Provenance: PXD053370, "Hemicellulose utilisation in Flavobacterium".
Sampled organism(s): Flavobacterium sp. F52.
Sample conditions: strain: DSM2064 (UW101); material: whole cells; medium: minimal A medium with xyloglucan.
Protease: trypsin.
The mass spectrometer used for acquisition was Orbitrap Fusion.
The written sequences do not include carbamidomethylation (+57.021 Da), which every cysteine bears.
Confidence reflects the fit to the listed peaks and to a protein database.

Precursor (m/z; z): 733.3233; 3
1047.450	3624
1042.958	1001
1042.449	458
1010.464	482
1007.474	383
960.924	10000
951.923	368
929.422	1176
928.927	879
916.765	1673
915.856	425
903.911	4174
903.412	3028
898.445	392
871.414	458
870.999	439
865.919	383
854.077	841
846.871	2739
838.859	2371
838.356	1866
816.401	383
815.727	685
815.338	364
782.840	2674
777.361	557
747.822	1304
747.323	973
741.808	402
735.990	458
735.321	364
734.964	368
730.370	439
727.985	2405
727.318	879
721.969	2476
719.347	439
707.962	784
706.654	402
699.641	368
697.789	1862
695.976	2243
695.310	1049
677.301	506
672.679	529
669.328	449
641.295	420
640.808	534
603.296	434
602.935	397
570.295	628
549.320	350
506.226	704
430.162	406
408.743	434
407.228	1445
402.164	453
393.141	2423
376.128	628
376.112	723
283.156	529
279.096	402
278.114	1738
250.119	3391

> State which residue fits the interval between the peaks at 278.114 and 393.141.
The gap amounts to 115.027; the matching residue is aspartate (D) at residue mass 115.027.

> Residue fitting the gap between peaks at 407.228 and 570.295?
The match is tyrosine (Y): gap 163.067, residue mass 163.063.

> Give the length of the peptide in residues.
17 residues in total.

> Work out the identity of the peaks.
407.228 [y3 +PYK], 570.295 [y4 +Y], 697.789 [y10++], 747.323 [y11++ +V], 782.840 [y12++ +A], 846.871 [y13++ +Q], 903.412 [y14++ +I], 960.924 [y15++ +D], 1042.449 [y16++ +Y], 695.310 [y16+++], 278.114 [b2 +NY], 393.141 [b3 +D], 506.226 [b4 +I], 838.356 [y13-NH3++], 871.414 [y14-CH4SO++], 928.927 [y15-CH4SO++], 951.923 [y15-H2O++], 1010.464 [y16-CH4SO++], 376.112 [b3-NH3], 250.119 [a2], 727.318 [prec-H2O+++], 279.096 [YD internal], 747.822 [y11++ isotope], 838.859 [y13-NH3++ isotope], 903.911 [y14++ isotope], 929.422 [y15-CH4SO++ isotope], 1042.958 [y16++ isotope]

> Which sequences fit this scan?
NYDIQAVHM(ox)DDYFYPYK
Certainty: 99%
Other possibilities: n/a